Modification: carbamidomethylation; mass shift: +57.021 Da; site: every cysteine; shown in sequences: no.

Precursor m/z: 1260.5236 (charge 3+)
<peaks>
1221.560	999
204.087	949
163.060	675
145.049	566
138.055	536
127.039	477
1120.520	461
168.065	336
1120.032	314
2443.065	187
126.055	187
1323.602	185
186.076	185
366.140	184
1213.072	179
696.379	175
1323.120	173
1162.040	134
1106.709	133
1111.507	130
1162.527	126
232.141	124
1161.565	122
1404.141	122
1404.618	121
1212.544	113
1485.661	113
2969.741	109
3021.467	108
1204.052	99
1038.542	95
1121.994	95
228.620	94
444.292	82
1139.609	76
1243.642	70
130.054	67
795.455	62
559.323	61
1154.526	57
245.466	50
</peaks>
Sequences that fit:
1. VTTYCN[+1540.5285]ETMTGWVHDVLGR: probable, 90%
Calculated mass: 3778.5483 Da
Precursor mass error: +0.2 ppm
Protein: Dipeptidyl peptidase 1 (CTSC, P53634)
Protein positions: 114-132
Protein's organism: Homo sapiens
Neutral mass: 3778.549 Da
Fragment assignments: 232.141 y2+ +GR, 444.292 y4+ +VL, 559.323 y5+ +D, 696.379 y6+ +H, 795.455 y7+ +V, 1038.542 y9+ +GW, 1139.609 y10+ +T, 138.055 HexNAc fragment, 168.065 HexNAc-2H2O, 186.076 HexNAc-H2O, 204.087 HexNAc, 366.140 HexHexNAc, 1120.032 Y0++, 1221.560 Y1++, 1323.120 Y2++, 1404.141 Y3++

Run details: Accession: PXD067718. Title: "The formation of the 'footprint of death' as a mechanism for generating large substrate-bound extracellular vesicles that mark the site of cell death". The specimen is from Homo sapiens. Sample conditions: strain: A431; treatment: BH3-mimetic cocktail (ABT-737 plus S63845); dose: 2.5 µM ABT-737, 0.5 µM S63845. The enzyme used for digestion was trypsin. Acquisition details: instrument Orbitrap Eclipse, fragmentation HCD.